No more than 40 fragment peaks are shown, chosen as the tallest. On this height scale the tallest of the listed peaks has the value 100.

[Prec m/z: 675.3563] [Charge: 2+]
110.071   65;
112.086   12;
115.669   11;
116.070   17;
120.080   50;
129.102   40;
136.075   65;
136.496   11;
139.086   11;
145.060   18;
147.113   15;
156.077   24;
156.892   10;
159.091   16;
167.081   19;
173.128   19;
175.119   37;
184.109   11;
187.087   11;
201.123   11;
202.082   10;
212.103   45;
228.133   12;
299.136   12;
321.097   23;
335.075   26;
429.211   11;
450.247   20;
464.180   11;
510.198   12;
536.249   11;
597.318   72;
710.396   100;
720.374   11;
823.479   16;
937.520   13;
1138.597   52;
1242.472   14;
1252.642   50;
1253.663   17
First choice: PNSNNILFFGAR (confidence 99%)
Precursor mass error: +6.9 ppm
Explained intensity: 53%
Backbone bonds with an ion: 9 of 11
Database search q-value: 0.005
Organism: Ceriporiopsis subvermispora
Termini: one end was not made by the enzyme
Residues whose order the peaks leave open: F9-A11
What each peak is: 175.119 is y(1) | 450.247 is y(4) | 597.318 is y(5) | 710.396 is y(6) | 823.479 is y(7) | 937.520 is y(8) | 1138.597 is y(10) | 1252.642 is y(11) | 212.103 is b(2) | 299.136 is b(3) | 510.198 is b(5)-NH3 | 184.109 is a(2) | 202.082 is internal NS | 228.133 is internal NI | 429.211 is internal SNNI | 112.086 is immonium R-NH3 | 120.080 is immonium F

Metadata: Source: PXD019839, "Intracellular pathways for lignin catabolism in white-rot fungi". Species in the dataset: Trametes versicolor and Gelatoporia subvermispora. Peptides were generated by digestion with trypsin. Spectrometer: Q Exactive.